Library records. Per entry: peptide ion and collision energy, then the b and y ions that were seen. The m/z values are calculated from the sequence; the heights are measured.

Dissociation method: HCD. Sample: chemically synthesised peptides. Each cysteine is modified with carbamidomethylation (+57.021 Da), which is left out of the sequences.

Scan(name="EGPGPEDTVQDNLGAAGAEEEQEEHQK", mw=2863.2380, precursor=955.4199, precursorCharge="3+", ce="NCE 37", peaks=[
    (147.113, 294, "y1"),
    (187.071, 174, "b2"),
    (275.171, 219, "y2"),
    (284.124, 280, "b3"),
    (412.230, 825, "y3"),
    (541.273, 543, "y4"),
    (657.284, 231, "y11^2"),
    (670.315, 569, "y5"),
    (692.802, 166, "y12^2"),
    (728.321, 189, "y13^2"),
    (783.316, 180, "b8"),
    (798.374, 352, "y6"),
    (882.384, 300, "b9"),
    (927.417, 550, "y7"),
    (1010.443, 158, "b10"),
    (1056.459, 647, "y8"),
    (1149.510, 124, "y21^2"),
    (1185.502, 558, "y9"),
    (1239.512, 324, "b12"),
    (1256.539, 218, "y10"),
    (1313.560, 999, "y11"),
    (1384.598, 691, "y12"),
    (1455.635, 147, "y13"),
    (1512.656, 507, "y14")
])

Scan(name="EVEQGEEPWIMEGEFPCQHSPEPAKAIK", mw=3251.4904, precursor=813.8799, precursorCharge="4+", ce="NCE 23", peaks=[
    (147.113, 30, "y1"),
    (229.118, 102, "b2"),
    (331.234, 22, "y3"),
    (358.161, 63, "b3"),
    (486.219, 65, "b4"),
    (488.254, 59, "y13^3"),
    (543.241, 111, "b5"),
    (627.419, 46, "y6"),
    (642.312, 63, "y17^3"),
    (672.284, 113, "b6"),
    (685.992, 242, "y18^3"),
    (723.687, 101, "y19^3"),
    (731.877, 532, "y13^2"),
    (785.714, 35, "y20^3"),
    (801.326, 269, "b7"),
    (805.411, 564, "y14^2"),
    (818.064, 249, "y21^3"),
    (869.933, 155, "y15^2"),
    (898.443, 999, "y16^2"),
    (923.100, 54, "y24^3"),
    (962.965, 603, "y17^2"),
    (1028.485, 701, "y18^2"),
    (1084.458, 383, "b9"),
    (1197.542, 245, "b10"),
    (1226.593, 44, "y21^2")
])

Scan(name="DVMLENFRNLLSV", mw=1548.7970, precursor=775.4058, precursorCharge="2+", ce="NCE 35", peaks=[
    (118.086, 131, "y1"),
    (205.118, 569, "y2"),
    (215.103, 999, "b2"),
    (318.202, 17, "y3"),
    (346.143, 470, "b3"),
    (459.227, 68, "b4"),
    (503.245, 10, "b8^2"),
    (560.266, 26, "b9^2"),
    (588.270, 27, "b5"),
    (616.808, 14, "b10^2"),
    (701.430, 99, "y6"),
    (702.313, 10, "b6"),
    (848.499, 127, "y7"),
    (962.542, 315, "y8"),
    (1005.482, 100, "b8"),
    (1091.584, 518, "y9"),
    (1119.525, 390, "b9"),
    (1232.609, 240, "b10"),
    (1335.709, 144, "y11"),
    (1345.693, 92, "b11")
])

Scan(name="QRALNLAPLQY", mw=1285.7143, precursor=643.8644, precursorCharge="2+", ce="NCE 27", peaks=[
    (182.081, 36, "y1"),
    (285.167, 8, "b2"),
    (310.140, 148, "y2"),
    (348.711, 34, "b6^2"),
    (356.204, 4, "b3"),
    (384.230, 62, "b7^2"),
    (423.224, 15, "y3"),
    (432.756, 68, "b8^2"),
    (469.288, 17, "b4"),
    (489.298, 20, "b9^2"),
    (520.277, 316, "y4"),
    (553.327, 27, "b10^2"),
    (583.331, 36, "b5"),
    (591.314, 42, "y5"),
    (696.415, 96, "b6"),
    (704.398, 2, "y6"),
    (767.452, 999, "b7"),
    (864.505, 6, "b8"),
    (977.589, 209, "b9"),
    (1105.648, 33, "b10")
])

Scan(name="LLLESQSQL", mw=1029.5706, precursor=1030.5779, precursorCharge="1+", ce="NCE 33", peaks=[
    (132.102, 19, "y1"),
    (227.175, 999, "b2"),
    (260.160, 152, "y2"),
    (340.259, 316, "b3"),
    (347.193, 225, "y3"),
    (469.302, 230, "b4"),
    (475.251, 42, "y4"),
    (556.334, 117, "b5"),
    (562.283, 63, "y5"),
    (684.393, 75, "b6"),
    (771.425, 80, "b7")
])

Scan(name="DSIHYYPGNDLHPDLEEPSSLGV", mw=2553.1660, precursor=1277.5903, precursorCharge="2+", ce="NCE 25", peaks=[
    (453.209, 405, "b4"),
    (559.309, 617, "y6"),
    (616.273, 719, "b5"),
    (688.351, 102, "y7"),
    (779.336, 999, "b6"),
    (817.394, 50, "y8"),
    (930.478, 33, "y9"),
    (998.440, 212, "b17^2"),
    (1046.966, 27, "b18^2"),
    (1047.453, 58, "b9"),
    (1090.482, 109, "b19^2"),
    (1120.019, 365, "y20^2"),
    (1133.998, 125, "b20^2"),
    (1142.558, 705, "y11"),
    (1162.480, 201, "b10"),
    (1176.561, 111, "y21^2"),
    (1190.540, 480, "b21^2"),
    (1219.051, 191, "b22^2"),
    (1220.077, 146, "y22^2"),
    (1275.564, 126, "b11"),
    (1279.616, 106, "y12"),
    (1392.701, 190, "y13"),
    (1412.623, 685, "b12"),
    (1507.728, 30, "y14"),
    (1624.703, 67, "b14"),
    (1678.792, 52, "y16"),
    (1737.787, 38, "b15"),
    (1775.845, 733, "y17"),
    (1866.829, 83, "b16"),
    (1938.908, 215, "y18"),
    (1995.872, 207, "b17")
])